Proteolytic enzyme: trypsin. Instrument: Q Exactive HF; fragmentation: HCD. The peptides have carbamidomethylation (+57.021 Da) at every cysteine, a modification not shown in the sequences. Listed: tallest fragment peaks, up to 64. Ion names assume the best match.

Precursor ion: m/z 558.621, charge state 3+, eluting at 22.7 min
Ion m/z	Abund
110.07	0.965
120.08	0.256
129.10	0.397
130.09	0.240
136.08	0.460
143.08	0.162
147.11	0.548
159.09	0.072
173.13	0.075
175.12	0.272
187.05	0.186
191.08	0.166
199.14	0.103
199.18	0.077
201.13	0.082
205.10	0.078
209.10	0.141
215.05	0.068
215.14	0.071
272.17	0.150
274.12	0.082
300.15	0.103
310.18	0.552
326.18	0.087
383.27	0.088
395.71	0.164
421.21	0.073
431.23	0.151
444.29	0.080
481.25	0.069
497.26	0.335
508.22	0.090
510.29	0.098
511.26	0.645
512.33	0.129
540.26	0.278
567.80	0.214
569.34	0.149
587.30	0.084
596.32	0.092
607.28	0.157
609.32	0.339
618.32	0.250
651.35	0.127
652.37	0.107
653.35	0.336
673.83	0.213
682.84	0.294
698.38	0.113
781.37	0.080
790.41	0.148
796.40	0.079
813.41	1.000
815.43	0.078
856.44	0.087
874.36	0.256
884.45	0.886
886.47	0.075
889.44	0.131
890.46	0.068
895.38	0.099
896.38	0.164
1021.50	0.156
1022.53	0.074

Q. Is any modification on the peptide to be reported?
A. Affirmative: deamidation on Q12.

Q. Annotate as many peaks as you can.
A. 110.07 [imm(H)] | 129.10 [y1-H2O+] | 130.09 [y1-NH3+] | 136.08 [imm(Y)] | 147.11 [y1+] | 209.10 [internal AH] | 300.15 [internal LEG] | 310.18 [y2+] | 383.27 [b3+] | 395.71 [y6++] | 431.23 [y7++] | 511.26 [b9++] | 540.26 [y4+] | 567.80 [b10++] | 569.34 [b5+] | 609.32 [b11-H2O++] | 618.32 [b11++] | 653.35 [y5+] | 673.83 [b12-H2O++] | 682.84 [b12++] | 698.38 [b6+] | 790.41 [y6+] | 813.41 [b7+] | 884.45 [b8+] | 1021.50 [b9+]

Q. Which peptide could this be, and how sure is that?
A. RLLEGEDAHLTQ(+0.98)YK
How sure: very high, 99%

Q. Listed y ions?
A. y1, y2, y4, y5, y6 and y7.